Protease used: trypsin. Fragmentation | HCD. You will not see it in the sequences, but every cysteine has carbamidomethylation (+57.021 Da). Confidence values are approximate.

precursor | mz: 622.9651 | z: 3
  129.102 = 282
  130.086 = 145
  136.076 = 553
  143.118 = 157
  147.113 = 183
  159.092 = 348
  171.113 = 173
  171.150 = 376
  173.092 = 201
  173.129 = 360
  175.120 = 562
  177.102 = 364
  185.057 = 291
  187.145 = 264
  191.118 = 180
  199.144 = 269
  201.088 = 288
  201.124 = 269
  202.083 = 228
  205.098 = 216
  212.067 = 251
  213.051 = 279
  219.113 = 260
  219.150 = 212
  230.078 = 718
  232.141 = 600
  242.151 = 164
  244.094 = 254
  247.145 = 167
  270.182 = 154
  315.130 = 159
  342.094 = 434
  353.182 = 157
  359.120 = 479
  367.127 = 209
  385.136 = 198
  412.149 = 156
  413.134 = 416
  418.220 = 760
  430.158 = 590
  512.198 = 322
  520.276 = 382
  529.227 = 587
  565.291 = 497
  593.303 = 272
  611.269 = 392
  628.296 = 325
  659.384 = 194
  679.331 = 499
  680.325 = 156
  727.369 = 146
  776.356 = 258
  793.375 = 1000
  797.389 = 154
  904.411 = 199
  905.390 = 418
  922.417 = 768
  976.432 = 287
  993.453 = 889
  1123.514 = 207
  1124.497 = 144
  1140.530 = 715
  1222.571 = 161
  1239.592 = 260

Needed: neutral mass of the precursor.
1865.873 Da, the result of (m/z minus 1.00728) times 3.

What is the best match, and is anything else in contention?
DNEAVVVFAENNFWGR
Confidence in the match: 0.99
Not ruled out: none

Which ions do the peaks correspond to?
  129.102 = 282 [unassigned]
  130.086 = 145 [unassigned]
  136.076 = 553 [unassigned]
  143.118 = 157 [internal-AV-CO]
  147.113 = 183 [unassigned]
  159.092 = 348 [immonium W]
  171.113 = 173 [internal-AV]
  171.150 = 376 [internal-VV-CO]
  173.092 = 201 [internal-EA-CO]
  173.129 = 360 [unassigned]
  175.120 = 562 [y1]
  177.102 = 364 [unassigned]
  185.057 = 291 [unassigned]
  187.145 = 264 [unassigned]
  191.118 = 180 [internal-FA-CO]
  199.144 = 269 [internal-VV]
  201.088 = 288 [internal-EA]
  201.124 = 269 [unassigned]
  202.083 = 228 [a2]
  205.098 = 216 [unassigned]
  212.067 = 251 [b2-H2O]
  213.051 = 279 [b2-NH3]
  219.113 = 260 [internal-FA]
  219.150 = 212 [internal-VF-CO]
  230.078 = 718 [b2]
  232.141 = 600 [y2]
  242.151 = 164 [unassigned]
  244.094 = 254 [internal-NE]
  247.145 = 167 [internal-VF]
  270.182 = 154 [internal-AVV]
  315.130 = 159 [internal-NEA]
  342.094 = 434 [b3-NH3]
  353.182 = 157 [unassigned]
  359.120 = 479 [b3]
  367.127 = 209 [unassigned]
  385.136 = 198 [unassigned]
  412.149 = 156 [b4-H2O]
  413.134 = 416 [b4-NH3]
  418.220 = 760 [y3]
  430.158 = 590 [b4]
  512.198 = 322 [b5-NH3]
  520.276 = 382 [unassigned]
  529.227 = 587 [b5]
  565.291 = 497 [y4]
  593.303 = 272 [unassigned]
  611.269 = 392 [b6-NH3]
  628.296 = 325 [b6]
  659.384 = 194 [unassigned]
  679.331 = 499 [y5]
  680.325 = 156 [unassigned]
  727.369 = 146 [b7]
  776.356 = 258 [y6-NH3]
  793.375 = 1000 [y6]
  797.389 = 154 [unassigned]
  904.411 = 199 [y7-H2O]
  905.390 = 418 [y7-NH3]
  922.417 = 768 [y7]
  976.432 = 287 [y8-NH3]
  993.453 = 889 [y8]
  1123.514 = 207 [unassigned]
  1124.497 = 144 [unassigned]
  1140.530 = 715 [y9]
  1222.571 = 161 [y10-NH3]
  1239.592 = 260 [y10]

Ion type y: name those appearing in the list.
y1, y2, y3, y4, y5, y6, y7, y8, y9 and y10.